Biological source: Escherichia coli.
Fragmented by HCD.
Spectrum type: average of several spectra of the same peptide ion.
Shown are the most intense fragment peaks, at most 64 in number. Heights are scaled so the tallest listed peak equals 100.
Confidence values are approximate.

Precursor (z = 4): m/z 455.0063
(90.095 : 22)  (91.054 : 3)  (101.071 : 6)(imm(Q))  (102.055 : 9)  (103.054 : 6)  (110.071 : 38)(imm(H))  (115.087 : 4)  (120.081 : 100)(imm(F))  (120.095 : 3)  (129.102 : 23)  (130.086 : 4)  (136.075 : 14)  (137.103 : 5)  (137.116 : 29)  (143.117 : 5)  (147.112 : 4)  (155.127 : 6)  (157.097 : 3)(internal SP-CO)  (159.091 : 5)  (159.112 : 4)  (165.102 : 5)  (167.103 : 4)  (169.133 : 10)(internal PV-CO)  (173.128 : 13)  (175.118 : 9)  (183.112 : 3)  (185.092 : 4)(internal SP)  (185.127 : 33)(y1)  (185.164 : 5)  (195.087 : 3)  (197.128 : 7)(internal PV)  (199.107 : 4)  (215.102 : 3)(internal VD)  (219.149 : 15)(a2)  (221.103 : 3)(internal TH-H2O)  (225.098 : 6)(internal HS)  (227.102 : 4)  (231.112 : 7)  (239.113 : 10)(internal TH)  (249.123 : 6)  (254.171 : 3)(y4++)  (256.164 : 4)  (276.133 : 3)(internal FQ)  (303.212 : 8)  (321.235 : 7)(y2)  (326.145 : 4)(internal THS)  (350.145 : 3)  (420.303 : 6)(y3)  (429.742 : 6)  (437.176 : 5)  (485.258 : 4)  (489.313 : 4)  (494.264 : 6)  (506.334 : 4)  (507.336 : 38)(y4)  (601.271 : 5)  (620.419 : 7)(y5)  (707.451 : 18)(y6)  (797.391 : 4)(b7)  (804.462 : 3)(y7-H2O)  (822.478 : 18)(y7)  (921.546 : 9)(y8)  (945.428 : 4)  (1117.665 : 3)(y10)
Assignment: VFQTHSPVVDSISVK(+8)R(+10)
Assignment confidence: very strong
Modified residues: a heavy SILAC label on K15 and a heavy SILAC label on R16; Monoisotopic mass: 1815.9962 Da; Share of listed intensity explained: 58%; Backbone bonds with an ion: 10 of 15; Source protein: Large ribosomal subunit protein bL19 (rplS, P0A7K6); Position in protein: 73-88; Order not shown by the fragments: V1-S6